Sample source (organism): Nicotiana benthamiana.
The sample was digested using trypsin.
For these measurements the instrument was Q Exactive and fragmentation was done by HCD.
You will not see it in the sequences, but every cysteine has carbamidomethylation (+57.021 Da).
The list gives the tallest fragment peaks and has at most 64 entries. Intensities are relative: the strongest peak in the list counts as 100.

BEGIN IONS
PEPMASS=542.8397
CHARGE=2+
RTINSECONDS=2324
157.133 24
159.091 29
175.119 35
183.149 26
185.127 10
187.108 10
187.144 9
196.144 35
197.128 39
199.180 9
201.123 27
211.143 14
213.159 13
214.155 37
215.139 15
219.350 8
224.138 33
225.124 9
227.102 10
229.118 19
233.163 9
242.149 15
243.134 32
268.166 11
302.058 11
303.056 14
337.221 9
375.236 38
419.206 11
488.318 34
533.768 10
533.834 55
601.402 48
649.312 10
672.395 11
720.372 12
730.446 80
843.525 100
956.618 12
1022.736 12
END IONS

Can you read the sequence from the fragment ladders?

From precursor m/z 542.8397 and charge 2+, the neutral mass comes to 1083.665 Da.

y-ion series, C-terminus onward, starting at 19.018 (water plus a proton):
y1 175.119: +156.101 = R
y3 375.236: +200.117 = a gap, perhaps L/I + S, or T + V
y4 488.318: +113.082 = L/I
y5 601.402: +113.084 = L/I
y6 730.446: +129.044 = E
y7 843.525: +113.079 = L/I
y8 956.618: +113.093 = L/I
Mass difference, last y ion to MH+: 128.05 = Q

What the steps support is QLLELL[200.117 Da]R; they leave the rest open. L stands for leucine or isoleucine, which have the same mass.

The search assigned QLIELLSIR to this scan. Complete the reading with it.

- SI: calculated 200.116, observed 200.117
Total: 1083.665 Da calculated, 1083.665 Da from the precursor.

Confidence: confident
Interpreted peaks:
y1+ +R: 175.119
y3+ +SI: 375.236
y4+ +L: 488.318
y5+ +L: 601.402
y6+ +E: 730.446
y7+ +I: 843.525
y8+ +L: 956.618
b2+ +QL: 242.149
b2-H2O+: 224.138
b2-NH3+: 225.124
b3-H2O+: 337.221
a2+: 214.155
prec-H2O++: 533.834
internal-LS: 201.123
internal-IE-CO: 215.139
internal-IE: 243.134